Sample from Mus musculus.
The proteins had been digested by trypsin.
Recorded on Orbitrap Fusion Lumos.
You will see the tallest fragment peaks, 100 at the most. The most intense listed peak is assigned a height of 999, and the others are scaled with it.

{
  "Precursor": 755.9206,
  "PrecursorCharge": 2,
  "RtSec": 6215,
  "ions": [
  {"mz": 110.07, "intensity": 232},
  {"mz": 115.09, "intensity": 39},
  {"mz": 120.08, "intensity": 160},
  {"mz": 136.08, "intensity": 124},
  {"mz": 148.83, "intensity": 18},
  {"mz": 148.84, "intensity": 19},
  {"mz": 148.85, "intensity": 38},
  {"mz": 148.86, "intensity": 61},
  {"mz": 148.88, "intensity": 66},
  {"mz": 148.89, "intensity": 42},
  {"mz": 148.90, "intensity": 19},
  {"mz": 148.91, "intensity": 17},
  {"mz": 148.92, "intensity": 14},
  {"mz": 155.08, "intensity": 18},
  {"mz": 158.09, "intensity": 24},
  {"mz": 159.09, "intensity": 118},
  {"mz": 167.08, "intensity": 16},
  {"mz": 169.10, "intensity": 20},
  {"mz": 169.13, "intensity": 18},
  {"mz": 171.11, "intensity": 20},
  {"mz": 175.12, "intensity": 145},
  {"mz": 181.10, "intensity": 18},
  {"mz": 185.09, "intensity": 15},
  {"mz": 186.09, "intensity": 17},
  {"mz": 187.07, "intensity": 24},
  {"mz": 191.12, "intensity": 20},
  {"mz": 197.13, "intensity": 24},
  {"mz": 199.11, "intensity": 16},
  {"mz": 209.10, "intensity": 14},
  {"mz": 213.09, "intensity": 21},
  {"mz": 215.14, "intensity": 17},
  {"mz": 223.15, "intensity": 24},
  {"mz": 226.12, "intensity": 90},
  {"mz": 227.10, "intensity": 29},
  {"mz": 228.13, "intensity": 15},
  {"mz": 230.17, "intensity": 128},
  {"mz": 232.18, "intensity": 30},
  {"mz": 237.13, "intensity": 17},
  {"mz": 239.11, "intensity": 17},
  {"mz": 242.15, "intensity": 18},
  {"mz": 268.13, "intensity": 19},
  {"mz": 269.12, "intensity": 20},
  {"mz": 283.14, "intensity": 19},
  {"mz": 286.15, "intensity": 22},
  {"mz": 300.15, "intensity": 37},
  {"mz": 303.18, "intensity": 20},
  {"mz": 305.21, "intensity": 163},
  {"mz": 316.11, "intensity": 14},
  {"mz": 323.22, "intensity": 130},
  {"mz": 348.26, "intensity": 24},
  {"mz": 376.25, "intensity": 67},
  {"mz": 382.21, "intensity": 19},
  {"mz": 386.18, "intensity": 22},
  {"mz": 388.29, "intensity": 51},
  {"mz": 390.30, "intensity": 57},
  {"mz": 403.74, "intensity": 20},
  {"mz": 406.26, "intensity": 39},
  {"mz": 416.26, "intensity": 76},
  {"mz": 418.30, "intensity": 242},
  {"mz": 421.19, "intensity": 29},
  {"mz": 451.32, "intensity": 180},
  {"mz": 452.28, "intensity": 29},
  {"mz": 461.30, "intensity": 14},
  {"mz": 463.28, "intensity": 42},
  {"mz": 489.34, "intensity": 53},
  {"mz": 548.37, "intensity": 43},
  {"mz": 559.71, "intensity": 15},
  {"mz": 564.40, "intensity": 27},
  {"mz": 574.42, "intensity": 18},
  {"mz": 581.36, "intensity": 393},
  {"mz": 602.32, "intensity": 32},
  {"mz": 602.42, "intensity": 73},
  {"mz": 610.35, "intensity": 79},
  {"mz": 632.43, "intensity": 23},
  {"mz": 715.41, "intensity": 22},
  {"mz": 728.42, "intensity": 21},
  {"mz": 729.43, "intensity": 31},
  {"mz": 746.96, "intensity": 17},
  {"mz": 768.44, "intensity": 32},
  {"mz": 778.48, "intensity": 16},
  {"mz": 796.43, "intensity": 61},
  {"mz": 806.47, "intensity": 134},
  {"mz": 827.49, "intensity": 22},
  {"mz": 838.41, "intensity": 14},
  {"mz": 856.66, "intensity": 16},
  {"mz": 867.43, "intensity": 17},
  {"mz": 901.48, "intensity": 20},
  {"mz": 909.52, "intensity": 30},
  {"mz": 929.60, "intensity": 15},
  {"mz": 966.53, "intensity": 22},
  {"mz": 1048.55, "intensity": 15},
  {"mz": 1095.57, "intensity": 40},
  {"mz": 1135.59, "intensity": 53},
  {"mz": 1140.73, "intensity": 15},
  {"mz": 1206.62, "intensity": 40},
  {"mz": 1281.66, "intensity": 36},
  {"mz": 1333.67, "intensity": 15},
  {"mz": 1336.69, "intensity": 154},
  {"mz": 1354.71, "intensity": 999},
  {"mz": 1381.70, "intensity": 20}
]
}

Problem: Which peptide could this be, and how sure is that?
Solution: (+304.21)-ASFWLGELQR, high

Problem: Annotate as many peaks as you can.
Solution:
120.08 imm(F)
158.09 y_1-NH3
159.09 imm(W)
175.12 y_1
286.15 y_2-NH3
303.18 y_2
305.21 whole tag
348.26 a_1
376.25 b_1
416.26 y_3
463.28 b_2
602.32 y_5
610.35 b_3
715.41 y_6
768.44 a_4
796.43 b_4
901.48 y_7
909.52 b_5
966.53 b_6
1048.55 y_8
1095.57 b_7
1135.59 y_9

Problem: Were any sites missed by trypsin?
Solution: Missed sites: 0.

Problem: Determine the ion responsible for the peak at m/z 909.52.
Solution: m/z 909.52 corresponds to b_5, i.e. the first 5 residues (ASFWL), charge 1+.